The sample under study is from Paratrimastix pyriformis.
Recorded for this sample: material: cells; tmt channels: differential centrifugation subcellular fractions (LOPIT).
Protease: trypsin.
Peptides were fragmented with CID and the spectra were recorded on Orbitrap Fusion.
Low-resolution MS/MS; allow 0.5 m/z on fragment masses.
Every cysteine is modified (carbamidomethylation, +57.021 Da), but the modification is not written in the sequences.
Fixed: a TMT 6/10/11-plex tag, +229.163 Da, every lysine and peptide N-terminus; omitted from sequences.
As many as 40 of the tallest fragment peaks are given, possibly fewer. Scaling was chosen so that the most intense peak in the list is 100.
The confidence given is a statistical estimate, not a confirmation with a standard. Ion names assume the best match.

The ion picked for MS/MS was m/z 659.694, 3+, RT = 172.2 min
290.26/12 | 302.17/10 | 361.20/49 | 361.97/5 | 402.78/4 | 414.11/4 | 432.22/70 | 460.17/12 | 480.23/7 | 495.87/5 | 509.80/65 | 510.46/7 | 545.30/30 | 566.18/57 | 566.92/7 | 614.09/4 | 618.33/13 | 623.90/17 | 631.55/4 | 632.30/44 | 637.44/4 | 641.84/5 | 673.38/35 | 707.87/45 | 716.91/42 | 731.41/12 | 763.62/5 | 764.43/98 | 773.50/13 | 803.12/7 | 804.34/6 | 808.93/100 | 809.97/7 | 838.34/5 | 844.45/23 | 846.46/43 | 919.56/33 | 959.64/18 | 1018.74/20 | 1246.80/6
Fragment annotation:
808.93 → b13 2+
764.43 → b12-H2O 2+
432.22 → y4
509.80 → b7 2+
566.18 → b8 2+
361.20 → y3
707.87 → b11-H2O 2+
632.30 → y6
846.46 → y8
716.91 → b11 2+
673.38 → b10 2+
919.56 → b6
545.30 → y5
844.45 → b14 2+
1018.74 → b7
959.64 → y9
623.90 → b9 2+
618.33 → b4
773.50 → b12 2+ or y14-H2O 2+
290.26 → y2
460.17 → b6 2+
731.41 → y7
480.23 → y9 2+
1246.80 → b9
402.78 → b5 2+
Top candidate: ALGFWDVIDVSLAADR - 99%
Mods: only the fixed ones
Elemental formula: C88[13C]4H142N21[15N]O26
Calculated monoisotopic mass: 1976.0570 Da
Intensity explained: 91%
Bonds covered: 11 of 15
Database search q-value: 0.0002
Stretches of unproven order: A1-F4, D15-R16